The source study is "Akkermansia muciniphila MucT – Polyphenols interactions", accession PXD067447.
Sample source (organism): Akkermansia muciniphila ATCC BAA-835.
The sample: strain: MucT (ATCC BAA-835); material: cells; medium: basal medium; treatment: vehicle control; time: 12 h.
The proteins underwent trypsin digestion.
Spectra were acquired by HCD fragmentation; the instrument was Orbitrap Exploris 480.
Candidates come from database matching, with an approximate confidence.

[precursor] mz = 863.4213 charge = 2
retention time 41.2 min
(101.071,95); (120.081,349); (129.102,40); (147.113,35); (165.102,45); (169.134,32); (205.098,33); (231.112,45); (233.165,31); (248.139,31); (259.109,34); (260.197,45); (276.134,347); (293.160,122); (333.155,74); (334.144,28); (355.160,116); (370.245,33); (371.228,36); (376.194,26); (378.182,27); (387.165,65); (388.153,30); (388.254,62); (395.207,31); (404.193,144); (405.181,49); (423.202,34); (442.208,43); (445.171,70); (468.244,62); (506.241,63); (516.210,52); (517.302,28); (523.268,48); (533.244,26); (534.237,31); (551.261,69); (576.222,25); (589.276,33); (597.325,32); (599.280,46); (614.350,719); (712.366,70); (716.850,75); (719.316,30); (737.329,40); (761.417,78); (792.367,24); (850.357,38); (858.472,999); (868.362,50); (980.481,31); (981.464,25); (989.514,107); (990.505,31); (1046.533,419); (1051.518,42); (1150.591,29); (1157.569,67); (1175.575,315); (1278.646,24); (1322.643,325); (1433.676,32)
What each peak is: [(147.113, "y1 +K"), (260.197, "y2 +L"), (388.254, "y3 +Q"), (517.302, "y4 +E"), (614.350, "y5 +P"), (761.417, "y6 +F"), (858.472, "y7 +P"), (989.514, "y8 +M"), (1046.533, "y9 +G"), (1175.575, "y10 +E"), (1322.643, "y11 +F"), (276.134, "b3 +AGF"), (404.193, "b4 +Q"), (551.261, "b5 +F"), (737.329, "b7 +EG"), (868.362, "b8 +M"), (129.102, "y1-H2O"), (370.245, "y3-H2O"), (371.228, "y3-NH3"), (597.325, "y5-NH3"), (1157.569, "y10-H2O"), (1433.676, "y12-NH3"), (716.850, "y12-H2O^2"), (387.165, "b4-NH3"), (534.237, "b5-NH3"), (719.316, "b7-H2O"), (850.357, "b8-H2O"), (101.071, "a2"), (248.139, "a3"), (376.194, "a4"), (523.268, "a5"), (205.098, "int(GF)"), (333.155, "int(GFQ)"), (355.160, "int(PEQ)"), (423.202, "int(FQF)"), (468.244, "int(PEQL)"), (599.280, "int(PFPEQ)"), (712.366, "int(PFPEQL)"), (120.081, "Imm-F")]
Possible sequences:
#1 AGFQFEGMPFPEQLK: confident
Mods: none | Formula: C81H116N18O22S | Precursor error: +2.8 ppm | Bond coverage: 12 of 14 | Protein: ROK family protein (Amuc_0590, B2UPF0) | Observed mass: 1724.828 Da